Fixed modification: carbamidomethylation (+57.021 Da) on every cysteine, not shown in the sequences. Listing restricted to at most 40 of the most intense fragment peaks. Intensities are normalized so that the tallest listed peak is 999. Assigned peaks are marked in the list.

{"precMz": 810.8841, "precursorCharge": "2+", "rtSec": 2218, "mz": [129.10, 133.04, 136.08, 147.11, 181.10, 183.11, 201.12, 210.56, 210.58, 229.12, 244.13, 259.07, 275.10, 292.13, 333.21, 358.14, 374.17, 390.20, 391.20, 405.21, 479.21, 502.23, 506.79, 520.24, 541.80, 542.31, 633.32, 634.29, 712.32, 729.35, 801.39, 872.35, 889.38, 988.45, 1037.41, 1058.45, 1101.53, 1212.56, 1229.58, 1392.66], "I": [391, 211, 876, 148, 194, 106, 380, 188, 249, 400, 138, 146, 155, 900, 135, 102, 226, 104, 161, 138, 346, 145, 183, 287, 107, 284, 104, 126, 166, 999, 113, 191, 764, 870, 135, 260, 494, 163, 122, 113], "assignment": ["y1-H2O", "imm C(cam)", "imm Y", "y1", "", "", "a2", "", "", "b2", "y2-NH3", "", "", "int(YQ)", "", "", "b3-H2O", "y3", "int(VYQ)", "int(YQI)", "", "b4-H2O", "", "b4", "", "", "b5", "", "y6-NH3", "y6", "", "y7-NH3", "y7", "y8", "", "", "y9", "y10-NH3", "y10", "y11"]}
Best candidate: EVYQIVCPNQENK (fairly confident)
Modifications: only the fixed ones; Theoretical neutral mass: 1619.7614 Da; Precursor mass error: -4.8 ppm; Share of listed intensity explained: 75%; Bond coverage: 8 of 12; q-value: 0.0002; Protein match: Sorting nexin-8-like (LOC116302372, A0A6P8IL34); Precursor neutral mass: 1619.754 Da; Order not shown by the fragments: E1-V2, P8-Q10, E11-N12

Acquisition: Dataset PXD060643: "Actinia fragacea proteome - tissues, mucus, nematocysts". This one is from Actinia fragacea. Recorded for this sample: material: nematocysts; extract: SDT buffer protein extract, trypsin digest. Enzymatic digestion was performed using trypsin. Which instrument? Q Exactive HF.